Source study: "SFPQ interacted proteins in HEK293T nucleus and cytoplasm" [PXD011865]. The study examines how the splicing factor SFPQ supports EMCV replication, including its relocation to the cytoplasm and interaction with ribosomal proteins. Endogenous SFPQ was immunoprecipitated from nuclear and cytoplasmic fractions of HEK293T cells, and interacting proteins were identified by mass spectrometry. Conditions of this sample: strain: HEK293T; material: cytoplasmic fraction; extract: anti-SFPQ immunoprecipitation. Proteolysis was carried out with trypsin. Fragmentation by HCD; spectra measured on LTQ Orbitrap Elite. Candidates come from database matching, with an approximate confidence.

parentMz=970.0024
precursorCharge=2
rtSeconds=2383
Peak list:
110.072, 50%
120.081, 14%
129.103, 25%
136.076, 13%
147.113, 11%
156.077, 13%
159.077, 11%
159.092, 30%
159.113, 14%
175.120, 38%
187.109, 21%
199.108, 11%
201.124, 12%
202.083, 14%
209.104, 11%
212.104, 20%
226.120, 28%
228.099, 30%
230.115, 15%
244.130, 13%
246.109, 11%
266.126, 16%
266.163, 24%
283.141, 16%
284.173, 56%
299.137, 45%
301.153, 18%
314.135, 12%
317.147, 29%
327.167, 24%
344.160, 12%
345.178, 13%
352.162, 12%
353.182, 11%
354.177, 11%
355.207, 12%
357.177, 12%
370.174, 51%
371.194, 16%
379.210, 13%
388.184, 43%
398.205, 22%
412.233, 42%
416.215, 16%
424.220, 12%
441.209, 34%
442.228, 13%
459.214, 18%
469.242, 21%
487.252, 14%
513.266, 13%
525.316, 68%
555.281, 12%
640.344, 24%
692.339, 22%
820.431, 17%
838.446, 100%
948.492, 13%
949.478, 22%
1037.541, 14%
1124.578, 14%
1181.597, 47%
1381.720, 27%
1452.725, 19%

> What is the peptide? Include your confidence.
VSGTAAASLGSAQPTDLGAHK (very high)

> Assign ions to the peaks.
  110.072 Imm-H
  129.103 y1-H2O
  147.113 y1
  159.077 GT internal
  159.113 a2
  187.109 b2
  199.108 PT internal
  201.124 SL internal
  209.104 AH internal
  212.104 GTA-H2O internal
  226.120 b3-H2O
  228.099 SGT-H2O internal
  230.115 GTA internal
  244.130 b3
  246.109 SGT internal
  266.126 GAH internal
  266.163 y2-H2O
  284.173 y2
  301.153 GTAA internal
  314.135 PTD internal
  317.147 SGTA internal
  327.167 b4-H2O
  344.160 GSAQ internal
  345.178 b4
  355.207 y3
  357.177 DLGA internal
  379.210 LGAH internal
  398.205 b5-H2O
  412.233 y4
  416.215 b5
  469.242 b6-H2O
  487.252 b6
  525.316 y5
  555.281 PTDLGA internal
  640.344 y6
  820.431 y8-H2O
  838.446 y8
  948.492 y9-H2O
  949.478 y9-NH3
  1037.541 y10
  1124.578 y11
  1181.597 y12
  1381.720 y14

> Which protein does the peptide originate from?
Interferon regulatory factor 2-binding protein 2 (IRF2BP2, Q7Z5L9), residues 216 to 236.

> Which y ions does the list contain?
y1, y2, y3, y4, y5, y6, y8, y10, y11, y12 and y14.